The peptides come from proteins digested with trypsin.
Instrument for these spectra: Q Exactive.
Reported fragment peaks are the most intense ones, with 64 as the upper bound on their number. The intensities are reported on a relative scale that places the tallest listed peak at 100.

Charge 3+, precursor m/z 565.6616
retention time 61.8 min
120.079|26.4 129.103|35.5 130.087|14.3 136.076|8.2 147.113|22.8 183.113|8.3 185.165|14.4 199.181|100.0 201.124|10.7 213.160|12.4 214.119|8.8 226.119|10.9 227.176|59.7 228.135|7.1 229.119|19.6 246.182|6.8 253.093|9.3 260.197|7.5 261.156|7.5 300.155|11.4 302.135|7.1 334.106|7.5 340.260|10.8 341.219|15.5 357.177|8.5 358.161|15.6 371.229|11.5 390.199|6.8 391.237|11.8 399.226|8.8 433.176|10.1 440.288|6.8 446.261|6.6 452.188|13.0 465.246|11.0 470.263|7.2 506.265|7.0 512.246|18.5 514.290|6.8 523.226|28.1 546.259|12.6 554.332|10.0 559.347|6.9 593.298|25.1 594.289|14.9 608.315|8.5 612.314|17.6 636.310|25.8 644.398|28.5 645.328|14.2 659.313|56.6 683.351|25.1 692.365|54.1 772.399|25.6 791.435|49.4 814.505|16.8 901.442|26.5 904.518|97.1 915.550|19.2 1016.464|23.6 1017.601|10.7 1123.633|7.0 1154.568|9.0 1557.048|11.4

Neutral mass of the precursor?
1693.963 Da, i.e. (m/z − 1.00728) × 3.

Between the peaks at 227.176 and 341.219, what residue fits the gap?
Observed difference: 114.043. Matching residue: asparagine (N). Residue mass: 114.043.

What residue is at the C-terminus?
Lysine, symbol K.

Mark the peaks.
129.103: y1-18, 130.087: y1-17, 147.113: y1, 199.181: a2, 227.176: b2, 228.135: internal GIG, 246.182: y2, 300.155: internal IGE, 341.219: b3, 357.177: internal GIGE, 399.226: internal GELV, 440.288: b4, 514.290: y10-17(2+), 554.332: b5, 644.398: y6, 814.505: y8, 915.550: y9, 1123.633: y11-18

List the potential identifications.
#1 LINVNPETGIGELVVK | 99%
Likely interfering peptide: IILVVSDMIK/2 at m/z 565.85, with 260.197: y2, 340.260: b3, 391.237: y3, 506.265: y4, 593.298: y5, 692.365: y6, 791.435: y7, 904.518: y8, 1017.601: y9